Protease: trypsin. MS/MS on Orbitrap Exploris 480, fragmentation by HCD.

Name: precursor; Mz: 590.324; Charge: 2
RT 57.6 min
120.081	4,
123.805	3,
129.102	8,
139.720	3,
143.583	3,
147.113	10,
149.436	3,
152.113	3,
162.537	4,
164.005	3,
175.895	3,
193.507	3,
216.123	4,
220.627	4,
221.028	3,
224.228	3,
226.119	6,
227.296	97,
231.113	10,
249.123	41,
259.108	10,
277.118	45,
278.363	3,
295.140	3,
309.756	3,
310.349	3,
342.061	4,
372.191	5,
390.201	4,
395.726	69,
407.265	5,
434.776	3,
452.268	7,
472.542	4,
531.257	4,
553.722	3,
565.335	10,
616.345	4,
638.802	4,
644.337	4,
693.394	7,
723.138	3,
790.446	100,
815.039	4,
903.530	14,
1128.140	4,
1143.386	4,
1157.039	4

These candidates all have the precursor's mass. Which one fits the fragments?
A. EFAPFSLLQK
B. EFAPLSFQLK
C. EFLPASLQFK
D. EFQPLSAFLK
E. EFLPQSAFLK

Candidate E. Matched b and y ions by option: 4 for A, 4 for B, 8 for C, 6 for D and 10 for E.

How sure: firm
Annotation: 147.113 [y1], 407.265 [y3], 565.335 [y5], 693.394 [y6], 790.446 [y7], 395.726 [y7++], 903.530 [y8], 452.268 [y8++], 277.118 [b2], 390.201 [b3], 129.102 [y1-H2O], 259.108 [b2-H2O], 372.191 [b3-H2O], 249.123 [a2], 226.119 [int PQ], 531.257 [int PQSAF], 644.337 [int PQSAFL], 120.081 [immonium F]